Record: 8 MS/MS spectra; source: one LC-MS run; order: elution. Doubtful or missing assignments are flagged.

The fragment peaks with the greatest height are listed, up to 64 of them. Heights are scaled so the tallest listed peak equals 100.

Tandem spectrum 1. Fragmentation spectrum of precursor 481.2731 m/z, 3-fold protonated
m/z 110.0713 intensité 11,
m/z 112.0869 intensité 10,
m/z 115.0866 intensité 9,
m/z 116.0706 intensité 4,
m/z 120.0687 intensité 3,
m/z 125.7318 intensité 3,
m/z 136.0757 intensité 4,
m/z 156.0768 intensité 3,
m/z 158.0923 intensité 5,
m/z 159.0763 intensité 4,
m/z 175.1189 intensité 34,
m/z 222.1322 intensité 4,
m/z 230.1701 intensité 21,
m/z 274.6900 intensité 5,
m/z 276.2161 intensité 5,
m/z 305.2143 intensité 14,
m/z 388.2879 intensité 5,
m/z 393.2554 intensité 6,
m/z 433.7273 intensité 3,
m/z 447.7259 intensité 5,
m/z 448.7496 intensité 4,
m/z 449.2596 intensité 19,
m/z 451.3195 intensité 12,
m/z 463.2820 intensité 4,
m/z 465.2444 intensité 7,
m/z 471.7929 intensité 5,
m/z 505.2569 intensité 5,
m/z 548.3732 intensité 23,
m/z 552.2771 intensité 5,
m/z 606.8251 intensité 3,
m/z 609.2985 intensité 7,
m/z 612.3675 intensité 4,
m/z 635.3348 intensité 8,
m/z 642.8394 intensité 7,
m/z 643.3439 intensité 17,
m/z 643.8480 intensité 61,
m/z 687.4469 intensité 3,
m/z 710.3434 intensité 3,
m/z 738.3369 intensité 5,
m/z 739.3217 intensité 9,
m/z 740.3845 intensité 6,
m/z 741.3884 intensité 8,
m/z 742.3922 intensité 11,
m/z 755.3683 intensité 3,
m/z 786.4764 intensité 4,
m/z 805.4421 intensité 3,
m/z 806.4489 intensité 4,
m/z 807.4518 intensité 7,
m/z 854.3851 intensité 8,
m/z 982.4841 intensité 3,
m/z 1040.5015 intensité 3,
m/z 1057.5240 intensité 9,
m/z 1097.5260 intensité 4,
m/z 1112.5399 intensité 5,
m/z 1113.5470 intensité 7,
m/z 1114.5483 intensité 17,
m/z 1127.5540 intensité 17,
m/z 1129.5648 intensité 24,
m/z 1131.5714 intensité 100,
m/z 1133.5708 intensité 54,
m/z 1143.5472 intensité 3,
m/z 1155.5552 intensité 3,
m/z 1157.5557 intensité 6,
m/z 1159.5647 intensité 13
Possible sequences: {"(tmtpro)-C(cam)SGERPK(tmtpro)": 0.90}
Mass error: -2.0 ppm
Cleavages seen: 6 of 6
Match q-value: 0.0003
Protein's organism: Homo sapiens
Measured neutral mass: 1440.797 Da
Ion assignments: imm(R-NH3) at 112.0869, y2 2+ at 274.6900, tag ion at 305.2143, b5 2+ at 447.7259, y1 at 451.3195, b1 at 465.2444, y2 at 548.3732, b2 at 552.2771, b3 at 609.2985, y3-NH3 at 687.4469, a4 at 710.3434, b4 at 738.3369

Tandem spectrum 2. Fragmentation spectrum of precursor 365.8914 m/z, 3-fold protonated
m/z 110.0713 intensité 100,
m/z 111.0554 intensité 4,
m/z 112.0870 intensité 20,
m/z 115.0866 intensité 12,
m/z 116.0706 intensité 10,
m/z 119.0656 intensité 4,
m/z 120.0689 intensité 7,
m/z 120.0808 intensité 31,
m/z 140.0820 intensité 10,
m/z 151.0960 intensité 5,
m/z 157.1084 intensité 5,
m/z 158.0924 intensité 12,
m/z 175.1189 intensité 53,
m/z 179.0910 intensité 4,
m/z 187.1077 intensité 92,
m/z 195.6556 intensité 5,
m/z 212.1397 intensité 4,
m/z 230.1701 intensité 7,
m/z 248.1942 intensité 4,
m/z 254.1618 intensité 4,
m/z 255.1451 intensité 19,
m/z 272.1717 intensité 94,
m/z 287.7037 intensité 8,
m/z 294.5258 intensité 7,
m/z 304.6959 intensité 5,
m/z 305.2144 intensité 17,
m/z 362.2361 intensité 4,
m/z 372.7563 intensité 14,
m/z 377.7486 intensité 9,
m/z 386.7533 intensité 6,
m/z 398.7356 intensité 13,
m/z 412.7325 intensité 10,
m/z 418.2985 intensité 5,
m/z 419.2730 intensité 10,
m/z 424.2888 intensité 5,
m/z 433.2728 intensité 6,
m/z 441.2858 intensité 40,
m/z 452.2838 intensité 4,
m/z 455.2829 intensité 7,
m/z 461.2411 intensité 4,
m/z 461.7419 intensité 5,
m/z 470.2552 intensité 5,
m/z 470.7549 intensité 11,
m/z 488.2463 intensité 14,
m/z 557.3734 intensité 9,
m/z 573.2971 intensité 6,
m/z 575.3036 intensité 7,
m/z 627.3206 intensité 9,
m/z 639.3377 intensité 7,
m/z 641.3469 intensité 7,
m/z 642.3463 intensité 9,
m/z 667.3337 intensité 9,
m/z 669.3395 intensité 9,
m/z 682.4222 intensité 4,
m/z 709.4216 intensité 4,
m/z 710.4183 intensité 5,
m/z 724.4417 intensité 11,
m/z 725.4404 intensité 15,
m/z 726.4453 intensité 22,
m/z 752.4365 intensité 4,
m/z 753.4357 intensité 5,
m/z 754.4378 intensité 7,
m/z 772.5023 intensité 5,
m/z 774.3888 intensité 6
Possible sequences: {"(tmtpro)-IRPTHPA": 0.90}
Mass error: +0.2 ppm
Cleavages seen: 4 of 6
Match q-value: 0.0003
Protein's organism: Homo sapiens
Measured neutral mass: 1094.652 Da
Ion assignments: imm(H) at 110.0713, imm(R-NH3) at 112.0870, y2 at 187.1077, b2 2+ at 287.7037, tag ion at 305.2144, b4-H2O 2+ at 377.7486, b4 2+ at 386.7533, b1 at 418.2985, b5 2+ at 455.2829, b2-NH3 at 557.3734, b4 at 772.5023

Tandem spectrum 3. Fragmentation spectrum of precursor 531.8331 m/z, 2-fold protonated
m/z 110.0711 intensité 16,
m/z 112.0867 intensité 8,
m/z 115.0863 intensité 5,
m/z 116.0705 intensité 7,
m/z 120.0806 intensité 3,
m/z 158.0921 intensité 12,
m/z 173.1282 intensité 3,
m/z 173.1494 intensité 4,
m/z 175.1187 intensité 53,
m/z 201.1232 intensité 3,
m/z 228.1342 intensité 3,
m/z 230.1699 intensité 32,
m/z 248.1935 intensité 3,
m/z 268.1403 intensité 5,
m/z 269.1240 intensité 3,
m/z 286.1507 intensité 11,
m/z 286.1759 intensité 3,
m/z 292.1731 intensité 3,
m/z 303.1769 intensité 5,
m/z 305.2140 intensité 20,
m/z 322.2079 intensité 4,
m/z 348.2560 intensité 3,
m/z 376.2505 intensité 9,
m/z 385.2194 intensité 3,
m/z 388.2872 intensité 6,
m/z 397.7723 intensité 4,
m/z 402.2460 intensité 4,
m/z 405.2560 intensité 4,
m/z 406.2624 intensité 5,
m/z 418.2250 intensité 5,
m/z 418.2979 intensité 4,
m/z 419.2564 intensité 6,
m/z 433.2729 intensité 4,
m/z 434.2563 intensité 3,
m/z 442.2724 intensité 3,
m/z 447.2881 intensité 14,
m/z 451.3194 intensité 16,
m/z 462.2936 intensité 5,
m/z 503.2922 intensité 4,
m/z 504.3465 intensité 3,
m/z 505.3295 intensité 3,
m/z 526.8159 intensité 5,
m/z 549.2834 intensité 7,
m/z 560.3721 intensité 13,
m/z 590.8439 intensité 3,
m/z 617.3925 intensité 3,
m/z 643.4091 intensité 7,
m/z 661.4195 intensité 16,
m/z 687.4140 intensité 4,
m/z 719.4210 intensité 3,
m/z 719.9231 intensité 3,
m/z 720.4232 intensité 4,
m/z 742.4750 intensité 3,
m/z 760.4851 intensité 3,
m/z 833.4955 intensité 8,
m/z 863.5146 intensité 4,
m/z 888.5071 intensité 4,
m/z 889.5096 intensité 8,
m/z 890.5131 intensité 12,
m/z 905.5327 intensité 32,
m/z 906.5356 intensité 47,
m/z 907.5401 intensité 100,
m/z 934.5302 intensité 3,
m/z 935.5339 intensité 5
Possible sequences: {"(tmtpro)-AAITVQR": 0.99}
Mass error: -0.1 ppm
Cleavages seen: 6 of 6
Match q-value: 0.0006
Measured neutral mass: 1061.652 Da
Ion assignments: imm(R-NH3) at 112.0867, y1-NH3 at 158.0921, y1 at 175.1187, y2-NH3 at 286.1507, internal-AIT at 286.1759, y2 at 303.1769, tag ion at 305.2140, a1 at 348.2560, b1 at 376.2505, y3-NH3 at 385.2194, y3 at 402.2460, b2 at 447.2881, y4 at 503.2922, b3 at 560.3721, b4-H2O at 643.4091, b4 at 661.4195, y6 at 687.4140, b5-H2O at 742.4750, b5 at 760.4851

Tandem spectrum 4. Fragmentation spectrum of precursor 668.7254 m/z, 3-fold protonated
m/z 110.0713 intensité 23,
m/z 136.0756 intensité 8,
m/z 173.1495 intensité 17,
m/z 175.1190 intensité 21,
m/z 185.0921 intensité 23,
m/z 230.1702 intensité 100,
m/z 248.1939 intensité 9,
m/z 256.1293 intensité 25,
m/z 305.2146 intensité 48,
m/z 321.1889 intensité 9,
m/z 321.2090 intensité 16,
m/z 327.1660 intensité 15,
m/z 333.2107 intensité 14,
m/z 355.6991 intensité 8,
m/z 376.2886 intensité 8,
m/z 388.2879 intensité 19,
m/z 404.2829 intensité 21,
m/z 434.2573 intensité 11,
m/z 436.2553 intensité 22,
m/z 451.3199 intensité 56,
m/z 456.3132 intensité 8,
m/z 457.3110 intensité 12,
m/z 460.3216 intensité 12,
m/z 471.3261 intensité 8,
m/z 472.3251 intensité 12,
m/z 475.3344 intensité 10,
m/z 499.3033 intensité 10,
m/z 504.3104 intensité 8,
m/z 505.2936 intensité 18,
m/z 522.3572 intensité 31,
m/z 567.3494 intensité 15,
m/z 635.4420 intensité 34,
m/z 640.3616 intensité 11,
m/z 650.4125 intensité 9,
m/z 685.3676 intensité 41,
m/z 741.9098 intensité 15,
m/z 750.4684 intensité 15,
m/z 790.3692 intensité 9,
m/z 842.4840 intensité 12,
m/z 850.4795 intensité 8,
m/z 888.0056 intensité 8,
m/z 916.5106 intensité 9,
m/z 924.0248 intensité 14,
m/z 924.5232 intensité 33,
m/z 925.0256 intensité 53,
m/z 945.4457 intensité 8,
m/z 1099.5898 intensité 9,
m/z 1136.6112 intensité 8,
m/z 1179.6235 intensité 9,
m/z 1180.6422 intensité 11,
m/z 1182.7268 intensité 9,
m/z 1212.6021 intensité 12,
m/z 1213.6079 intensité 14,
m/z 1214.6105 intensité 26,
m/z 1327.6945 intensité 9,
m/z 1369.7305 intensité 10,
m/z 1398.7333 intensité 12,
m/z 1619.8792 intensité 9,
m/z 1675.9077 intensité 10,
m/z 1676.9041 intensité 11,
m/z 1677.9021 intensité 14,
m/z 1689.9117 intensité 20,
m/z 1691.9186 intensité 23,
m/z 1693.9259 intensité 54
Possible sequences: {"(tmtpro)-MK(tmtpro)EQEDLAK(tmtpro)": 0.99}
Mass error: +0.0 ppm
Cleavages seen: 7 of 8
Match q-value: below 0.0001
Protein's organism: Homo sapiens
Measured neutral mass: 2003.154 Da
Ion assignments: tag ion at 305.2146, b1 at 436.2553, y1 at 451.3199, b3 2+ at 499.3033, y2 at 522.3572, y3 at 635.4420, b6 2+ at 685.3676, b7 2+ at 741.9098, y4 at 750.4684, y7 at 1136.6112, b6 at 1369.7305

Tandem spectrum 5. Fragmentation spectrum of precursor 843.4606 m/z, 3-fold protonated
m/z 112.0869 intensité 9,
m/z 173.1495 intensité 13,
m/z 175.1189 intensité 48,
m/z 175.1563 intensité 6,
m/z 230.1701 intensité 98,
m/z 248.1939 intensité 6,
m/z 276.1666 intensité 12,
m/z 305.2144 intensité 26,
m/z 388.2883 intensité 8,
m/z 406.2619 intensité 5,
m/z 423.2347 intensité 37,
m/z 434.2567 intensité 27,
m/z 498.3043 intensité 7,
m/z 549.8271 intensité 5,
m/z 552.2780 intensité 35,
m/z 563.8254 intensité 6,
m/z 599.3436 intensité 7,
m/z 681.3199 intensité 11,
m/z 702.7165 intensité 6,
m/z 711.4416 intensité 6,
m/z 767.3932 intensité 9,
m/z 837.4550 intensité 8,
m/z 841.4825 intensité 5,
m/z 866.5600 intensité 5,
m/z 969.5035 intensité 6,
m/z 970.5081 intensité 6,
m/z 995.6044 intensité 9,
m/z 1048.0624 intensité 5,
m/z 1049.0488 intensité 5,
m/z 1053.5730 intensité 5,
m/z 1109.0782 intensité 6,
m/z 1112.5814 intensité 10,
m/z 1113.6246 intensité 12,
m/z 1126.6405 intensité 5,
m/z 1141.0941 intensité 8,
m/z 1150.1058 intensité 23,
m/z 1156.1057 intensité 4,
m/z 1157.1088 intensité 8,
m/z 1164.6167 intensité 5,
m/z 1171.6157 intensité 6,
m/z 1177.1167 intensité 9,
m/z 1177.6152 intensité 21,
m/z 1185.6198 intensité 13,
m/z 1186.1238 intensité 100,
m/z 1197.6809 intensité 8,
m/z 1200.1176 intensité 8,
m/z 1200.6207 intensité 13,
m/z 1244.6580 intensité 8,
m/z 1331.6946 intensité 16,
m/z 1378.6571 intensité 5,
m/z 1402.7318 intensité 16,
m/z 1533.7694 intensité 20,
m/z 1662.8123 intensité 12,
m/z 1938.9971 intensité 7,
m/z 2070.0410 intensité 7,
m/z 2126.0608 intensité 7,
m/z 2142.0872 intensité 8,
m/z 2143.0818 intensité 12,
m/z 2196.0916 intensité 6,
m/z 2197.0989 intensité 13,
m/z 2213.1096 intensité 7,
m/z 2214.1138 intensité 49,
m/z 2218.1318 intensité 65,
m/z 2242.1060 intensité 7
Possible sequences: {"(tmtpro)-EK(tmtpro)EMASMK(tmtpro)EEFTR": 0.99}
Mass error: +0.1 ppm
Cleavages seen: 12 of 12
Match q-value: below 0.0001
Protein's organism: Homo sapiens
Measured neutral mass: 2527.360 Da
Ion assignments: imm(R-NH3) at 112.0869, y1 at 175.1189, y2 at 276.1666, tag ion at 305.2144, a1 at 406.2619, y3 at 423.2347, b1 at 434.2567, b3 2+ at 498.3043, y4 at 552.2780, b4 2+ at 563.8254, b5 2+ at 599.3436, y5 at 681.3199, y10 2+ at 767.3932, p-H2O 3+ at 837.4550, b2 at 866.5600, b3 at 995.6044, y12 2+ at 1048.0624, b10 2+ at 1053.5730, y6 at 1113.6246, b4 at 1126.6405, b5 at 1197.6809, y7 at 1244.6580, y8 at 1331.6946, y9 at 1402.7318, y10 at 1533.7694, y11 at 1662.8123

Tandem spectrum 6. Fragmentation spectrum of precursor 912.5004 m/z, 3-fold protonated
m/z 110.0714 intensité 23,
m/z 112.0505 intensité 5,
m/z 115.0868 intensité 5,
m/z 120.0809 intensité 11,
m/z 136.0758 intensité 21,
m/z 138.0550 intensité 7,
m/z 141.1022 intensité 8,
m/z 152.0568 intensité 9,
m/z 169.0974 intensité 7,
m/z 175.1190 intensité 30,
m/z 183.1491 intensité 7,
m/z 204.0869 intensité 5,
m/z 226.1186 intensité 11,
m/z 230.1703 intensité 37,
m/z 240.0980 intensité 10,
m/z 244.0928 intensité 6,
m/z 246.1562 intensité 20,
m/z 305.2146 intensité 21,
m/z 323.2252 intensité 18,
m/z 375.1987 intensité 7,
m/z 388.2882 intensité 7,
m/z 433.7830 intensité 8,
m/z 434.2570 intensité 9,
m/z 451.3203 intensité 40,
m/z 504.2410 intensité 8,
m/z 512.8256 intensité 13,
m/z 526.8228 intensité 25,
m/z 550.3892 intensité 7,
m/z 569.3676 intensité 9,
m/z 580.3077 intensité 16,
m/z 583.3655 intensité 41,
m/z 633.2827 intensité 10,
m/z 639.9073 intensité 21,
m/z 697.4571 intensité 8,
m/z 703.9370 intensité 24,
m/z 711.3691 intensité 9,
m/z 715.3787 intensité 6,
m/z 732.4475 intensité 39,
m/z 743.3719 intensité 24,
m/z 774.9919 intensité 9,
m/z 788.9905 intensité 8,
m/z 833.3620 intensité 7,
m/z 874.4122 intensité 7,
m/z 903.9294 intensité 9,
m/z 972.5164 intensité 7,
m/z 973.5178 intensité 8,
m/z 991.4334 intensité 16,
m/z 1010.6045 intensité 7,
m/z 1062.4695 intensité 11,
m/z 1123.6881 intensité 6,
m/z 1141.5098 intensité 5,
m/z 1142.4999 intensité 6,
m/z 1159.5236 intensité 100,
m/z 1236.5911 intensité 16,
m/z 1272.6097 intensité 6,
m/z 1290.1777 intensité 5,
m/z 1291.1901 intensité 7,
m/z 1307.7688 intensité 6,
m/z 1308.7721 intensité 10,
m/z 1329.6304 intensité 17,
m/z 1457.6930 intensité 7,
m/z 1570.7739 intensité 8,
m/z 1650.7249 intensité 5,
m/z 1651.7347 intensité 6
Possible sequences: {"(tmtpro)-EK(tmtpro)WLLQGIPAGTAEEEEAR": 0.99}
Mass error: +0.2 ppm
Cleavages seen: 16 of 18
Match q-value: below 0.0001
Protein's organism: Homo sapiens
Measured neutral mass: 2734.479 Da
Ion assignments: internal-PA-CO at 141.1022, internal-PA at 169.0974, y1 at 175.1190, internal-PAG at 226.1186, y2 at 246.1562, tag ion at 305.2146, y3 at 375.1987, b2 2+ at 433.7830, b1 at 434.2570, y4 at 504.2410, b3 2+ at 526.8228, b4 2+ at 583.3655, y5 at 633.2827, b5 2+ at 639.9073, b6 2+ at 703.9370, b7 2+ at 732.4475, b8 2+ at 788.9905, y7 at 833.3620, y9 at 991.4334, y10 at 1062.4695, y11-H2O at 1141.5098, y11-NH3 at 1142.4999, y11 at 1159.5236, y12 at 1272.6097, y13 at 1329.6304, y14 at 1457.6930, y15 at 1570.7739

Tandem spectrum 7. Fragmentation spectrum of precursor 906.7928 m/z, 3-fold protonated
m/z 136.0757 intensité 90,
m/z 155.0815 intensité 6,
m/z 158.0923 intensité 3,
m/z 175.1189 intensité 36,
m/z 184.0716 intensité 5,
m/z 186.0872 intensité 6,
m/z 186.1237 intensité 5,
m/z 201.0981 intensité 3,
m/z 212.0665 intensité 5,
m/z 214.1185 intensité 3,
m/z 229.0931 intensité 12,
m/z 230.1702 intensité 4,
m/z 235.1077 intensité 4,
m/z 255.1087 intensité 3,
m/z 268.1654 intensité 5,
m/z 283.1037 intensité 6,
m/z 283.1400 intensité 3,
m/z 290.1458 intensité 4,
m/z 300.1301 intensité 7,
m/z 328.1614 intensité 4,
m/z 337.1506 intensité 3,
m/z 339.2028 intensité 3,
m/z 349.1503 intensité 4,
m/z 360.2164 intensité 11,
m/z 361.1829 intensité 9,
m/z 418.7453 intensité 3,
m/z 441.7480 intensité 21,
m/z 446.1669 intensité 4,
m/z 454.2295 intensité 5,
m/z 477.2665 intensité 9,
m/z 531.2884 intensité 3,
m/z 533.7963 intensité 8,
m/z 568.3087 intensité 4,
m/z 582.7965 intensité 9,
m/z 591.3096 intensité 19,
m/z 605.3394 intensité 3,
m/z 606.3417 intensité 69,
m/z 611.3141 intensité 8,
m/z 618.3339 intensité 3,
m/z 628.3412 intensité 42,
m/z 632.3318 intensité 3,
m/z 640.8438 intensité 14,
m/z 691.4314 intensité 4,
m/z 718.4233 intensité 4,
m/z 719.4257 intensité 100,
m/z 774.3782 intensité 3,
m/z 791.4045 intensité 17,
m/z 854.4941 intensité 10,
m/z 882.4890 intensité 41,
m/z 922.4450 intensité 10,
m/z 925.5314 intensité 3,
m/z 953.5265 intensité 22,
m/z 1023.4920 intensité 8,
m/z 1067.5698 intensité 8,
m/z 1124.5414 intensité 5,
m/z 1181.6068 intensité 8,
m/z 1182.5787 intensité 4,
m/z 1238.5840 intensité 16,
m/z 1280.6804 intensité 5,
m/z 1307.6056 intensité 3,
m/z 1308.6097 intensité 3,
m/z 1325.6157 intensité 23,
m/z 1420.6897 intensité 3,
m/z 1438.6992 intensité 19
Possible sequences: {"(tmtpro)-EATHMLGHQEYSSSPLFQVPR": 0.75}
Measured neutral mass: 2717.357 Da
Ion assignments: imm(Y) at 136.0757, y1-NH3 at 158.0923, y1 at 175.1189, y3 2+ at 186.1237, b8 2+ at 591.3096, b3 at 606.3417, y11-NH3 2+ at 632.3318, y11 2+ at 640.8438, y8-H2O at 925.5314, b8 at 1181.6068, y11 at 1280.6804, b10-H2O at 1420.6897, b10 at 1438.6992

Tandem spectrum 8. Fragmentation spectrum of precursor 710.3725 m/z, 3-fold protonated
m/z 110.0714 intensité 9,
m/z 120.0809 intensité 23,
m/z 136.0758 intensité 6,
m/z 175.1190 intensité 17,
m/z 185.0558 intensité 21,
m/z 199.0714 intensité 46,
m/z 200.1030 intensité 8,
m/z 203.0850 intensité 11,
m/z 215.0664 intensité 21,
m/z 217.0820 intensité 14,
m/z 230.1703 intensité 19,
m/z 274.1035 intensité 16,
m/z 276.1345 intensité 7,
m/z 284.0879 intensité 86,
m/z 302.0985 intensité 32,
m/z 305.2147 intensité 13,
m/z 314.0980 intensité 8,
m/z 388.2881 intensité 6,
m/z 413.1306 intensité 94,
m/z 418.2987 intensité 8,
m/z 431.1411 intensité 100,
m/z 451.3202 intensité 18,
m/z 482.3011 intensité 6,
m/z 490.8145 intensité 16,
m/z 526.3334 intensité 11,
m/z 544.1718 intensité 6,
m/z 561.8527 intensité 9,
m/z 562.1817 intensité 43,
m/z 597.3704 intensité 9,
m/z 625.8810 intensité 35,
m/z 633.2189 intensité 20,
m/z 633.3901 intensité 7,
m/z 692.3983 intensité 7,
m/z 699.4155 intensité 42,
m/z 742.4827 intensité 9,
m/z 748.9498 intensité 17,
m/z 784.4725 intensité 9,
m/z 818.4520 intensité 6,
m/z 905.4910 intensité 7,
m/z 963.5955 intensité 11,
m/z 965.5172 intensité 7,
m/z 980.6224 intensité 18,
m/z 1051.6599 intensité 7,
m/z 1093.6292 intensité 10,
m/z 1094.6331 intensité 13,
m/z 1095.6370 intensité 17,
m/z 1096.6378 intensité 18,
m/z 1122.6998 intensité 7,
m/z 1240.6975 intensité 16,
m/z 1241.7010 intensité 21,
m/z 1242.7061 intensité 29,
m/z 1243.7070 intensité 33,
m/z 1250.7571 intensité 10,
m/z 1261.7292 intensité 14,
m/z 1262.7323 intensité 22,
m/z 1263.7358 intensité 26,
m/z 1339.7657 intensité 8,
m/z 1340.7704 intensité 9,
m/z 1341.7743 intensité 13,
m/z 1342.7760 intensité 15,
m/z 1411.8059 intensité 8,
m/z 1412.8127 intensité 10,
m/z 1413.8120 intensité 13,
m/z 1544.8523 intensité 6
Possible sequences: {"(ac)-GDSEMAVFGAAAPYLRK(tmtpro)": 0.99}
Mass error: +0.4 ppm
Cleavages seen: 12 of 16
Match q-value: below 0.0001
Protein's organism: Homo sapiens
Measured neutral mass: 2128.096 Da
Ion assignments: imm(F) at 120.0809, imm(Y) at 136.0758, internal-SE-H2O at 199.0714, internal-GAA at 200.1030, internal-MA at 203.0850, b2 at 215.0664, internal-SE at 217.0820, a3 at 274.1035, internal-FGA at 276.1345, b3-H2O at 284.0879, b3 at 302.0985, tag ion at 305.2147, b4-H2O at 413.1306, b4 at 431.1411, y1 at 451.3202, y5-NH3 2+ at 482.3011, y5 2+ at 490.8145, y6 2+ at 526.3334, b5-H2O at 544.1718, y7 2+ at 561.8527, b5 at 562.1817, y8 2+ at 597.3704, y9 2+ at 625.8810, b6 at 633.2189, y10 2+ at 699.4155, y11 2+ at 748.9498, y12 2+ at 784.4725, y5-NH3 at 963.5955, y5 at 980.6224, y6 at 1051.6599, y7 at 1122.6998, y9 at 1250.7571

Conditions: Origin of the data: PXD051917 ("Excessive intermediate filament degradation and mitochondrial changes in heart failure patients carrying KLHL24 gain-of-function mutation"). The sample under study is from Homo sapiens. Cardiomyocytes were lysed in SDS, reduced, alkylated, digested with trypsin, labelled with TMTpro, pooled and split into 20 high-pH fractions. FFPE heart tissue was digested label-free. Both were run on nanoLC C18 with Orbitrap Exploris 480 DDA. For digestion, trypsin was used. MS2 spectra: HCD, acquired on Orbitrap Exploris 480.